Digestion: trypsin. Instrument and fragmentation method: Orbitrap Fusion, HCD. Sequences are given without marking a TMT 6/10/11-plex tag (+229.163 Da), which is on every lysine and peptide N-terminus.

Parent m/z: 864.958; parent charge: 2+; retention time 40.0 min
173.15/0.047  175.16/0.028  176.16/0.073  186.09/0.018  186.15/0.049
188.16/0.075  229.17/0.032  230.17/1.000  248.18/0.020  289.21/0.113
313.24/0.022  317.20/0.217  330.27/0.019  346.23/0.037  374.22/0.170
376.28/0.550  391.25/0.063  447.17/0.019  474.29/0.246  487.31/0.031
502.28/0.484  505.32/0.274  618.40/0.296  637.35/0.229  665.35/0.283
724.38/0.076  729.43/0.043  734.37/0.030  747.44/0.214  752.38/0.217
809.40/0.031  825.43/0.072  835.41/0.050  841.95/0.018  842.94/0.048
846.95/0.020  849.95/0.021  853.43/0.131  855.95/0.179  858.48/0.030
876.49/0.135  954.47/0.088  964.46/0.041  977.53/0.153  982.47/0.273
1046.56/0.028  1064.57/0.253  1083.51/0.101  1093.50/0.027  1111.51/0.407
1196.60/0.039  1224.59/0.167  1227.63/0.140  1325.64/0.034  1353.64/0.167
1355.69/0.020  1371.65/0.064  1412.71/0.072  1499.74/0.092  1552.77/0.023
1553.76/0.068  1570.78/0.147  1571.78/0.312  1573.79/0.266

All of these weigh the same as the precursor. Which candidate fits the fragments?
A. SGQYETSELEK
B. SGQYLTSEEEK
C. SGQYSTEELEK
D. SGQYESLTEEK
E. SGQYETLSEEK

It is C, SGQYSTEELEK.

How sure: 0.99
Explained peaks:
230.17 tag ion
376.28 y(1)
502.28 b(3)
1111.51 b(8)
618.40 y(3)
665.35 b(4)
505.32 y(2)
982.47 b(7)
1064.57 y(7)
474.29 a(3)
637.35 a(4)
752.38 b(5)
317.20 b(1)
747.44 y(4)
855.95 precursor-H2O++
374.22 b(2)
1353.64 b(10)
1224.59 b(9)
977.53 y(6)
1227.63 y(8)
876.49 y(5)
853.43 b(6)
289.21 a(1)
1083.51 a(8)
954.47 a(7)
724.38 a(5)
1412.71 y(10)
825.43 a(6)
835.41 b(6)-H2O
729.43 y(4)-H2O
964.46 b(7)-H2O
1196.60 a(9)
346.23 a(2)
1325.64 a(10)
487.31 y(2)-H2O
858.48 y(5)-H2O
734.37 b(5)-H2O
1046.56 y(7)-H2O
1093.50 b(8)-H2O
1355.69 y(9)
447.17 int. STEE
186.09 int. GQ